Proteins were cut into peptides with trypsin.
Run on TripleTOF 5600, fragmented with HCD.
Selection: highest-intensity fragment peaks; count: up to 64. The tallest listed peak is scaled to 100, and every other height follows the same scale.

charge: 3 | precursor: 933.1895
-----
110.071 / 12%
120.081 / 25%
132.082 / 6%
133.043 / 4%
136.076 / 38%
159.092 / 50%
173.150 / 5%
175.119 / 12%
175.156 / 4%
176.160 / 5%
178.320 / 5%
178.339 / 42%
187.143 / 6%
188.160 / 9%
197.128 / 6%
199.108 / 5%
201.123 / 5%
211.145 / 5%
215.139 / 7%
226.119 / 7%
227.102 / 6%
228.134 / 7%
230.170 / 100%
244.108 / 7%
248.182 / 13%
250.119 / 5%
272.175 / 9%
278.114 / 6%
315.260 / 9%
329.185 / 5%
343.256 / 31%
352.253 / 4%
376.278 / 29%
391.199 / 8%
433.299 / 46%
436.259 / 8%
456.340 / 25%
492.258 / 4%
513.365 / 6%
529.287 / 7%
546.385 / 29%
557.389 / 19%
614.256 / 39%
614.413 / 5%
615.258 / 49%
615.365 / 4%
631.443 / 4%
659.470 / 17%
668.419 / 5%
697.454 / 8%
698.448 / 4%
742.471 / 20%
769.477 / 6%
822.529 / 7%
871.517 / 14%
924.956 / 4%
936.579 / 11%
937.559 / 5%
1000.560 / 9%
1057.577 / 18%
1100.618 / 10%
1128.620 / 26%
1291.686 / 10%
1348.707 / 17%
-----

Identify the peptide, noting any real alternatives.
  (tmt)-IITGQEEGAYGWITINYLLGK(tmt), very strong, 99%

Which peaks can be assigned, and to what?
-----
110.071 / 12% [?]
120.081 / 25% [?]
132.082 / 6% [?]
133.043 / 4% [?]
136.076 / 38% [Imm-Y]
159.092 / 50% [Imm-W]
173.150 / 5% [?]
175.119 / 12% [?]
175.156 / 4% [?]
176.160 / 5% [?]
178.320 / 5% [?]
178.339 / 42% [?]
187.143 / 6% [IT-CO internal]
188.160 / 9% [?]
197.128 / 6% [IT-H2O internal]
199.108 / 5% [?]
201.123 / 5% [?]
211.145 / 5% [?]
215.139 / 7% [IT internal]
226.119 / 7% [?]
227.102 / 6% [?]
228.134 / 7% [IN internal]
230.170 / 100% [cleaved tag]
244.108 / 7% [GW internal]
248.182 / 13% [?]
250.119 / 5% [NY-CO internal]
272.175 / 9% [?]
278.114 / 6% [NY internal]
315.260 / 9% [a1]
329.185 / 5% [TIN internal]
343.256 / 31% [b1]
352.253 / 4% [?]
376.278 / 29% [y1]
391.199 / 8% [INY internal]
433.299 / 46% [y2]
436.259 / 8% [?]
456.340 / 25% [b2]
492.258 / 4% [?]
513.365 / 6% [?]
529.287 / 7% [?]
546.385 / 29% [y3]
557.389 / 19% [b3]
614.256 / 39% [?]
614.413 / 5% [b4]
615.258 / 49% [?]
615.365 / 4% [?]
631.443 / 4% [?]
659.470 / 17% [y4]
668.419 / 5% [?]
697.454 / 8% [?]
698.448 / 4% [?]
742.471 / 20% [b5]
769.477 / 6% [?]
822.529 / 7% [y5]
871.517 / 14% [b6]
924.956 / 4% [?]
936.579 / 11% [y6]
937.559 / 5% [?]
1000.560 / 9% [b7]
1057.577 / 18% [b8]
1100.618 / 10% [a9]
1128.620 / 26% [b9]
1291.686 / 10% [b10]
1348.707 / 17% [b11]
-----

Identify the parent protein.
Ectonucleoside triphosphate diphosphohydrolase 1 (ENTPD1, P49961), residues 168 to 188.

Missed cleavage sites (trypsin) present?
None were missed.

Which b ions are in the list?
b1, b2, b3, b4, b5, b6, b7, b8, b9, b10 and b11.

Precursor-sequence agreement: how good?
The calculated m/z is 933.1895, so the error is 0.0 ppm.